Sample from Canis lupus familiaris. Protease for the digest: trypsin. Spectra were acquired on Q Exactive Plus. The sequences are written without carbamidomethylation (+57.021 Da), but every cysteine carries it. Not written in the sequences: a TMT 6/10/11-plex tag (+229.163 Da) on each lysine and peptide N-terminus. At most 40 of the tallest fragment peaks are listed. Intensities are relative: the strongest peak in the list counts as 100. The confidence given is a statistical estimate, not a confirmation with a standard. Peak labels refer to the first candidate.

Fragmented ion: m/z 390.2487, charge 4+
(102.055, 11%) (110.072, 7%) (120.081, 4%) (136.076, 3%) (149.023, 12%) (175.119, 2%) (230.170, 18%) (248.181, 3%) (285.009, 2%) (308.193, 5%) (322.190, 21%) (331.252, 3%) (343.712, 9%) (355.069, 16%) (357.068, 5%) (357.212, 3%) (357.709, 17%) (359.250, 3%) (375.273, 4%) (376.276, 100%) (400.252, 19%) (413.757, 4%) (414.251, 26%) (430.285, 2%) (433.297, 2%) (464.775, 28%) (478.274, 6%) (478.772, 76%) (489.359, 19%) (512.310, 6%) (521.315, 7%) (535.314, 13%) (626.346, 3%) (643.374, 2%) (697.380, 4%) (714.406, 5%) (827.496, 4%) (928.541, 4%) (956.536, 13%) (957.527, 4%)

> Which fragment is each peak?
y1 +K (376.276) | y2 +I (489.359) | b3 +RQE (643.374) | b3^2 (322.190) | b4 +A (714.406) | b4^2 (357.709) | b5 +L (827.496) | b5^2 (414.251) | b6 +E (956.536) | b6^2 (478.772) | b7^2 +L (535.314) | y1-NH3 (359.250) | b3-NH3 (626.346) | b4-NH3 (697.380) | a6 (928.541) | Imm-E (102.055) | tag ion (230.170)

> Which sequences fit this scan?
  RQEALELIK - 99%